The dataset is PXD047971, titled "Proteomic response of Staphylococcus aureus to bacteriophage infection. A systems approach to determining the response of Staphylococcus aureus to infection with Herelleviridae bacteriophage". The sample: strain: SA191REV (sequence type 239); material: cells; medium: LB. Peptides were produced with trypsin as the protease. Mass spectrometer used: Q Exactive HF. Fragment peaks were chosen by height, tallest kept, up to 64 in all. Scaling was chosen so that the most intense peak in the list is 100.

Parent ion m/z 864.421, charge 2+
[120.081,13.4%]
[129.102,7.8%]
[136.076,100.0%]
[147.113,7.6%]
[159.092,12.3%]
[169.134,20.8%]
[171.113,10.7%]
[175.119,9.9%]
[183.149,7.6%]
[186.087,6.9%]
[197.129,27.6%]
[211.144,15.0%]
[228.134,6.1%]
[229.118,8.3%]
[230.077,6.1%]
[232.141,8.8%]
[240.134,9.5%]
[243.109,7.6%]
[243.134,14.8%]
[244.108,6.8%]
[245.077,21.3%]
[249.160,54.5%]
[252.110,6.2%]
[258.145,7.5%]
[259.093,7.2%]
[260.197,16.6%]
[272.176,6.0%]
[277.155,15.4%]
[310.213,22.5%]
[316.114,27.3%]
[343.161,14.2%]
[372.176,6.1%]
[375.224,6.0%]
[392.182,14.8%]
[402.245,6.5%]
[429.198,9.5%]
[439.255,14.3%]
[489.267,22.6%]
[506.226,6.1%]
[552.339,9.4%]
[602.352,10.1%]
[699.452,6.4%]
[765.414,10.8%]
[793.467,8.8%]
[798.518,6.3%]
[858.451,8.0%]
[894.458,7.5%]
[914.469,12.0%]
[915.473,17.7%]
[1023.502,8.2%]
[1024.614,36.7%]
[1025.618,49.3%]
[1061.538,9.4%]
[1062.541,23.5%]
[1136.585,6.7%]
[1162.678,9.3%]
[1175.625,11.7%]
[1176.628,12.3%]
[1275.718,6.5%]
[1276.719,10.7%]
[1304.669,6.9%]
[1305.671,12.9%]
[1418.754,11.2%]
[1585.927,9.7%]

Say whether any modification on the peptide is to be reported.
No, none.

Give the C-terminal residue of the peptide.
K, that is, lysine.

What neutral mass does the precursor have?
The neutral mass is 1726.827 Da, from (m/z − 1.00728) × 2.

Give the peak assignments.
147.113  y_1 +K
260.197  y_2 +L
375.224  y_3 +D
489.267  y_4 +N
602.352  y_5 +I
765.414  y_6 +Y
894.458  y_7 +E
1023.502  y_8 +E
1136.585  y_9 +L
277.155  b_2 +YL
392.182  b_3 +D
129.102  y_1-H2O
249.160  a_2
316.114  internal-DEA
343.161  internal-IND
372.176  internal-LEE
429.198  internal-LDEA
506.226  internal-YIND
136.076  Y immonium

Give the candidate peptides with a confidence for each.
YLDEALEEYINDLK, 0.99
Probable co-eluting peptide: IPVLEIFGPTIQGEGR [z=2] - y_1 175.119, b_2 211.144, y_2 232.141, b_3 310.213, b_5 552.339, y_9 914.469, y_10 1061.538